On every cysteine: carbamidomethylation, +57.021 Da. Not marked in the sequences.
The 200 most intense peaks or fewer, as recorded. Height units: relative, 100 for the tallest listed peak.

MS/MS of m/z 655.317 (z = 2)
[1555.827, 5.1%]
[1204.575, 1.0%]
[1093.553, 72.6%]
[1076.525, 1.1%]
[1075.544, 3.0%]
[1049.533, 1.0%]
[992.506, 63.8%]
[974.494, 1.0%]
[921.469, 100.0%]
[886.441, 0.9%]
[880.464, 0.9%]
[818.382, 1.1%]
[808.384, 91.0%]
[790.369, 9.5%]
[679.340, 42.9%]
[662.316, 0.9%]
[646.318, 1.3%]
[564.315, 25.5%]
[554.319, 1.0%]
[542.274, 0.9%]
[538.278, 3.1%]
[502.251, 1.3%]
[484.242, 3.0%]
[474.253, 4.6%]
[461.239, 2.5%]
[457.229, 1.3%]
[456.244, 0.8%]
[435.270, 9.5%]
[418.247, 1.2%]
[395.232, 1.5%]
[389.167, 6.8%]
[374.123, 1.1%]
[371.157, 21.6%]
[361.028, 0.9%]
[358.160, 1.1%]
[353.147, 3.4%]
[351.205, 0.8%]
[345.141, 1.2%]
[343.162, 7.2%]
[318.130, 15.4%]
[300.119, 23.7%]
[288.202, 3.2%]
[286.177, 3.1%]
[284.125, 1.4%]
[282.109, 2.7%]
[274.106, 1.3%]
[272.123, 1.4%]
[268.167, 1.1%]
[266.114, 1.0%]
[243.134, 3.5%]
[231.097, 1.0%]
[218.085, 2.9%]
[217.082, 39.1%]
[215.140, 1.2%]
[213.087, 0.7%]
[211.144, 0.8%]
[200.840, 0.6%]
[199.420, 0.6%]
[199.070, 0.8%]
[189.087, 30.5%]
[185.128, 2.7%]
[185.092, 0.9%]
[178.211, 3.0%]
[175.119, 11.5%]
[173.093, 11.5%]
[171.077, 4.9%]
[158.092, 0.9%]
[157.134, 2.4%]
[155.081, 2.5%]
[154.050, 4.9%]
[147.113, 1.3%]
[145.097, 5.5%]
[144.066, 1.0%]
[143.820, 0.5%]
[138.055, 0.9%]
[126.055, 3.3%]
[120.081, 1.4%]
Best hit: SETALEDEFIR - confident
PTMs: none | Elemental formula: C56H88N14O22 | Calculated monoisotopic mass: 1308.6198 Da | Matched intensity: 91% | Bonds covered: 9 of 10 | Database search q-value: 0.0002 | From protein: 28S ribosomal protein S24, mitochondrial (LOC113496427, A0A7E5VT41) | Order taken from the database: S1-E2
Peak identities:
m/z 120.081: Imm-F
m/z 145.097: int(TA-CO)
m/z 155.081: int(TA-H2O)
m/z 157.134: int(AL-CO)
m/z 158.092: y1-NH3
m/z 173.093: int(TA)
m/z 175.119: y1
m/z 185.128: int(AL)
m/z 189.087: a2
m/z 199.070: b2-H2O
m/z 213.087: int(ET-H2O)
m/z 215.140: int(LE-CO)
m/z 217.082: b2
m/z 218.085: b2+i
m/z 231.097: int(ET)
m/z 243.134: int(LE)
m/z 268.167: int(TAL-H2O)
m/z 286.177: int(TAL)
m/z 288.202: y2
m/z 300.119: b3-H2O
m/z 318.130: b3
m/z 358.160: int(LED)
m/z 371.157: b4-H2O
m/z 389.167: b4
m/z 418.247: y3-NH3
m/z 435.270: y3
m/z 461.239: y7²⁺
m/z 474.253: a5
m/z 484.242: b5-H2O
m/z 502.251: b5
m/z 538.278: y9-H2O²⁺
m/z 564.315: y4
m/z 646.318: p-H2O²⁺
m/z 662.316: y5-NH3
m/z 679.340: y5
m/z 790.369: y6-H2O
m/z 808.384: y6
m/z 921.469: y7
m/z 974.494: y8-H2O
m/z 992.506: y8
m/z 1075.544: y9-H2O
m/z 1076.525: y9-NH3
m/z 1093.553: y9
m/z 1204.575: y10-H2O

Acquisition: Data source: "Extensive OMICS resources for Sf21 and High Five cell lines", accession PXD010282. Species listed for the study: Spodoptera frugiperda and Trichoplusia ni. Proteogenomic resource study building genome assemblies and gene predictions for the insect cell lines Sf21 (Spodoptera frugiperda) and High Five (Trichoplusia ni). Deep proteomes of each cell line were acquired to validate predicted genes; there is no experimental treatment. Digested with trypsin. Note that fragments of known charge are reported as if singly charged.